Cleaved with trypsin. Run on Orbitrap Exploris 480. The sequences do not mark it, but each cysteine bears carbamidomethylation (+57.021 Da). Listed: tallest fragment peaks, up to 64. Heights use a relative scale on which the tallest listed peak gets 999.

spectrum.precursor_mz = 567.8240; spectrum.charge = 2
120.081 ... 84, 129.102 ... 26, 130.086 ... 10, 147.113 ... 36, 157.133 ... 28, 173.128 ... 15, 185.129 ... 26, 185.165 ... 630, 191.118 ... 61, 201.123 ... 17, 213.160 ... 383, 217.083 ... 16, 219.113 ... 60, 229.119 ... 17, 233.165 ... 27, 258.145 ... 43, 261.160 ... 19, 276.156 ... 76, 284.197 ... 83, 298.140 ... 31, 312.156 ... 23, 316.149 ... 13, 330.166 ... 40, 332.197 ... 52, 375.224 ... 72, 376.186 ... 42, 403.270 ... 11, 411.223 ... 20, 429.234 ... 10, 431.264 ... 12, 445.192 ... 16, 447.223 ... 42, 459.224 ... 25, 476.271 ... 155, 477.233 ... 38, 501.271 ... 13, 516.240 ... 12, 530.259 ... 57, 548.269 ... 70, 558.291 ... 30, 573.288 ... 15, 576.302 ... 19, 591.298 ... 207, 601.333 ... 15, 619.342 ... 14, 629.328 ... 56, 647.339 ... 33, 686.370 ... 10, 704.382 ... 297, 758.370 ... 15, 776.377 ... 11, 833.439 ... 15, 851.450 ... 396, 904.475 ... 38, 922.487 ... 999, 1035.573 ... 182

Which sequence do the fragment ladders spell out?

A neutral mass of 1133.633 Da follows from the precursor at m/z 567.8240 with charge 2+.

y series read C-terminus first; origin at water plus a proton (19.018):
y1 147.113: +128.095 = K
y2 276.156: +129.043 = E
y3 375.224: +99.068 = V
y4 476.271: +101.047 = T
y5 591.298: +115.027 = D
y6 704.382: +113.084 = L/I
y7 851.450: +147.068 = F
y8 922.487: +71.037 = A
y9 1035.573: +113.086 = L/I
Difference between MH+ and the last y ion: 99.07 = V

b ladder (N-terminus first), start = proton (1.007):
b2 213.160: +212.153 = a gap consistent with L/I + V
b3 284.197: +71.037 = A
b4 431.264: +147.067 = F

The peptide that matches is VLAFLDTVEK, with a calculated mass of 1133.633 Da. The steps do not tell L from I, so the letters chosen there are not shown by the ladders.

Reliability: confident, 99%
Assignments:
- Imm-F, 120.081
- y1-H2O, 129.102
- y1-NH3, 130.086
- y1, 147.113
- LA-CO internal, 157.133
- TV-CO internal, 173.128
- LA internal, 185.129
- a2, 185.165
- AF-CO internal, 191.118
- TV internal, 201.123
- b2, 213.160
- DT internal, 217.083
- AF internal, 219.113
- LD internal, 229.119
- FL-CO internal, 233.165
- y2-H2O, 258.145
- FL internal, 261.160
- y2, 276.156
- b3, 284.197
- DTV-H2O internal, 298.140
- LDT-H2O internal, 312.156
- DTV internal, 316.149
- LDT internal, 330.166
- LAF internal, 332.197
- y3, 375.224
- FLD internal, 376.186
- a4, 403.270
- LDTV internal, 429.234
- b4, 431.264
- DTVE internal, 445.192
- AFLD internal, 447.223
- y4, 476.271
- FLDT internal, 477.233
- y5-H2O, 573.288
- y5, 591.298
- y6-H2O, 686.370
- y6, 704.382
- y7-H2O, 833.439
- y7, 851.450
- y8-H2O, 904.475
- y8, 922.487
- y9, 1035.573